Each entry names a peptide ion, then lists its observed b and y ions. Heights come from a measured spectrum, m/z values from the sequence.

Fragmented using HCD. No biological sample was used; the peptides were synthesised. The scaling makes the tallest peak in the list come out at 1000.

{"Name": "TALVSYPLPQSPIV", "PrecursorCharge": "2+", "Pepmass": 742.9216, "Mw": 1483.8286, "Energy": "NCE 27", "mz_array": [118.086, 173.092, 231.170, 286.176, 328.223, 385.245, 415.255, 472.277, 635.340, 640.366, 732.393, 753.451, 845.477, 850.503, 1013.567, 1070.588, 1100.599, 1157.620, 1199.667], "intensity_array": [40, 110, 50, 440, 480, 200, 270, 100, 160, 1000, 50, 40, 130, 580, 170, 50, 120, 130, 30], "ion": ["y1", "b2", "y2", "b3", "y3", "b4", "y4", "b5", "b6", "y6", "b7", "y7", "b8", "y8", "y9", "b10", "y10", "b11", "y11"]}

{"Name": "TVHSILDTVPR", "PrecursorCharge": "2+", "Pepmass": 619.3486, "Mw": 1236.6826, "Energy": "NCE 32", "mz_array": [175.119, 201.123, 272.172, 338.182, 371.240, 425.214, 472.288, 519.291, 538.298, 568.825, 587.315, 651.382, 700.399, 766.409, 813.483, 900.515, 1037.574], "intensity_array": [20, 30, 70, 300, 20, 100, 270, 1000, 30, 30, 120, 20, 290, 30, 270, 670, 160], "ion": ["y1", "b2", "y2", "b3", "y3", "b4", "y4", "y9(2+)", "b5", "y10(2+)", "y5", "b6", "y6", "b7", "y7", "y8", "y9"]}

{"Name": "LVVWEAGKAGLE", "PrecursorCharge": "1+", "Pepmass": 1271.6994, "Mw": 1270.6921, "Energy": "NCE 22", "mz_array": [498.307, 574.320, 627.350, 645.357, 698.387, 755.409, 774.399, 883.504, 954.541, 960.479, 1011.562, 1059.547, 1124.646], "intensity_array": [130, 370, 230, 460, 190, 170, 120, 430, 1000, 320, 380, 150, 970], "ion": ["b4", "y6", "b5", "y7", "b6", "b7", "y8", "b8", "b9", "y9", "b10", "y10", "b11"]}

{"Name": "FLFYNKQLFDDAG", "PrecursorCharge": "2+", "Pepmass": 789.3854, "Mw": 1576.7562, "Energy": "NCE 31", "mz_array": [147.076, 261.160, 262.103, 377.130, 408.228, 524.199, 685.334, 813.429, 893.436, 941.488, 1007.479, 1054.572, 1170.543, 1201.641, 1317.611], "intensity_array": [170, 1000, 60, 70, 200, 70, 50, 60, 110, 230, 160, 130, 170, 70, 200], "ion": ["y2", "b2", "y3", "y4", "b3", "y5", "b5", "b6", "y8", "b7", "y9", "b8", "y10", "b9", "y11"]}

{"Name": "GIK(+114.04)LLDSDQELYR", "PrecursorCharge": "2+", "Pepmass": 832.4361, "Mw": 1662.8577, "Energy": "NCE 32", "mz_array": [171.113, 175.119, 338.182, 413.251, 451.266, 526.335, 580.309, 639.419, 708.367, 747.383, 754.446, 823.394, 910.427, 1025.453, 1138.537, 1251.622, 1493.759], "intensity_array": [20, 100, 80, 440, 90, 160, 60, 60, 270, 160, 20, 110, 470, 740, 1000, 820, 60], "ion": ["b2", "y1", "y2", "b3", "y3", "b4", "y4", "b5", "y5", "y11(2+)", "b6", "y6", "y7", "y8", "y9", "y10", "y11"]}

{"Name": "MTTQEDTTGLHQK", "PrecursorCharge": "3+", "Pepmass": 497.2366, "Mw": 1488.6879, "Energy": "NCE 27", "mz_array": [147.113, 233.095, 275.171, 291.672, 342.195, 392.719, 412.230, 450.233, 462.202, 514.754, 525.314, 578.783, 582.336, 591.244, 629.307, 679.831, 683.383, 706.271, 784.431, 899.458, 1028.501, 1156.559], "intensity_array": [60, 270, 90, 50, 70, 90, 140, 50, 30, 130, 40, 230, 260, 20, 1000, 890, 170, 40, 120, 160, 260, 30], "ion": ["y1", "b2", "y2", "y5(2+)", "y6(2+)", "y7(2+)", "y3", "y8(2+)", "b4", "y9(2+)", "y4", "y10(2+)", "y5", "b5", "y11(2+)", "y12(2+)", "y6", "b6", "y7", "y8", "y9", "y10"]}

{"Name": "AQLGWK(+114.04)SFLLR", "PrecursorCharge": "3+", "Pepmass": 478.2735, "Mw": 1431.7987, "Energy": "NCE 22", "mz_array": [175.119, 200.103, 274.681, 288.203, 313.187, 318.197, 370.208, 399.716, 401.287, 439.266, 443.233, 532.306, 548.355, 556.288, 560.817, 573.309, 617.359, 635.388, 681.388, 798.426, 877.525, 885.458], "intensity_array": [40, 400, 20, 80, 80, 30, 30, 80, 180, 160, 20, 90, 160, 60, 370, 30, 1000, 440, 20, 20, 50, 30], "ion": ["y1", "b2", "y4(2+)", "y2", "b3", "y5(2+)", "b4", "b6(2+)", "y3", "y6(2+)", "b7(2+)", "y7(2+)", "y4", "b5", "y8(2+)", "b9(2+)", "y9(2+)", "y5", "y10(2+)", "b6", "y6", "b7"]}

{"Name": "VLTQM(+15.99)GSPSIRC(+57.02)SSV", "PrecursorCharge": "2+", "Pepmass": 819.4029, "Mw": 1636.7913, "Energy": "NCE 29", "mz_array": [205.118, 213.160, 314.207, 442.266, 589.301, 673.831, 713.327, 717.347, 733.355, 769.869, 905.451, 992.483, 1049.504, 1196.540, 1324.598, 1425.646, 1433.688], "intensity_array": [140, 440, 140, 70, 150, 180, 330, 180, 130, 110, 1000, 200, 750, 490, 150, 260, 90], "ion": ["y2", "b2", "b3", "b4", "b5", "b12(2+)", "y13(2+)", "b13(2+)", "b7", "y14(2+)", "y8", "y9", "y10", "y11", "y12", "y13", "b13"]}

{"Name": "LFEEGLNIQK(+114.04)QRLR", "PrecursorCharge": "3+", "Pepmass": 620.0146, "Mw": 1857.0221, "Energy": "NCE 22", "mz_array": [261.160, 390.202, 519.245, 585.347, 641.889, 670.399, 734.921, 799.442, 872.976], "intensity_array": [210, 40, 20, 50, 30, 200, 260, 1000, 220], "ion": ["b2", "b3", "b4", "y8(2+)", "y9(2+)", "y10(2+)", "y11(2+)", "y12(2+)", "y13(2+)"]}

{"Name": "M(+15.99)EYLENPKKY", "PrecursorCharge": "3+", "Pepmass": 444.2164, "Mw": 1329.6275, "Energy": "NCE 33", "mz_array": [182.081, 268.166, 277.085, 310.176, 325.187, 389.708, 438.271, 440.149, 446.250, 527.782, 535.324, 553.233, 575.284, 592.303, 649.367, 682.275, 778.409, 891.493], "intensity_array": [430, 530, 190, 570, 190, 180, 220, 290, 700, 240, 1000, 50, 20, 40, 300, 10, 330, 200], "ion": ["y1", "y4(2+)", "b2", "y2", "y5(2+)", "y6(2+)", "y3", "b3", "y7(2+)", "y8(2+)", "y4", "b4", "b9(2+)", "y9(2+)", "y5", "b5", "y6", "y7"]}

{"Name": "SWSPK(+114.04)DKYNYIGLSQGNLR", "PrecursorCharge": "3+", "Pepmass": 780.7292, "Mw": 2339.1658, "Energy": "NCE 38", "mz_array": [175.119, 274.119, 361.151, 459.267, 587.326, 674.358, 787.442, 844.464, 957.548, 990.518, 1120.611, 1234.654, 1397.717, 1525.812, 1640.839], "intensity_array": [180, 300, 40, 120, 130, 340, 110, 1000, 280, 70, 110, 100, 120, 30, 30], "ion": ["y1", "b2", "b3", "y4", "y5", "y6", "y7", "y8", "y9", "y16(2+)", "y10", "y11", "y12", "y13", "y14"]}

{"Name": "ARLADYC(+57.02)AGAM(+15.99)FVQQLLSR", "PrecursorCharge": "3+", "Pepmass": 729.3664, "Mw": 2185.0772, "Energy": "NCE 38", "mz_array": [175.119, 262.151, 345.682, 375.235, 412.267, 425.697, 461.216, 488.319, 489.727, 525.245, 527.294, 598.763, 616.378, 690.357, 744.436, 843.505, 850.388, 921.425, 978.446, 990.573, 1049.483, 1137.609, 1196.519, 1343.587], "intensity_array": [280, 360, 20, 230, 50, 60, 70, 290, 180, 90, 540, 70, 430, 260, 1000, 630, 160, 170, 410, 580, 440, 30, 120, 20], "ion": ["y1", "y2", "b6(2+)", "y3", "b4", "b7(2+)", "b8(2+)", "y4", "b9(2+)", "b10(2+)", "b5", "b11(2+)", "y5", "b6", "y6", "y7", "b7", "b8", "b9", "y8", "b10", "y9", "b11", "b12"]}

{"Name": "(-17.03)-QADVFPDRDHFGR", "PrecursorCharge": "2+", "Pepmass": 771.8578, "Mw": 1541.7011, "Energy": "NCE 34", "mz_array": [175.119, 183.076, 232.140, 298.103, 379.209, 394.202, 397.172, 500.241, 516.268, 544.240, 573.776, 582.757, 623.310, 631.295, 656.291, 680.823, 684.802, 787.396, 912.421, 999.476, 1027.448, 1164.507, 1368.597], "intensity_array": [240, 10, 100, 110, 90, 680, 300, 210, 1000, 40, 120, 90, 950, 140, 10, 40, 20, 20, 40, 30, 480, 70, 50], "ion": ["y1", "b2", "y2", "b3", "y3", "y6(2+)", "b4", "y8(2+)", "y4", "b5", "y9(2+)", "b10(2+)", "y10(2+)", "y5", "b11(2+)", "y11(2+)", "b12(2+)", "y6", "b8", "y8", "b9", "b10", "b12"]}

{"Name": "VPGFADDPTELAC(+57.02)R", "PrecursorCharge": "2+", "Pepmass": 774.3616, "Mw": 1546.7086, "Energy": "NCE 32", "mz_array": [175.119, 197.128, 254.150, 335.150, 401.218, 406.187, 423.711, 472.255, 519.271, 587.282, 647.790, 648.313, 676.301, 702.309, 724.827, 749.361, 846.414, 961.441, 1076.468, 1147.505, 1294.573, 1351.595, 1448.647], "intensity_array": [100, 120, 80, 50, 60, 80, 30, 20, 130, 30, 20, 40, 20, 90, 580, 40, 1000, 230, 230, 270, 70, 260, 30], "ion": ["y1", "b2", "b3", "y2", "b4", "y3", "y7(2+)", "b5", "y4", "b6", "y11(2+)", "y5", "y12(2+)", "b7", "y13(2+)", "y6", "y7", "y8", "y9", "y10", "y11", "y12", "y13"]}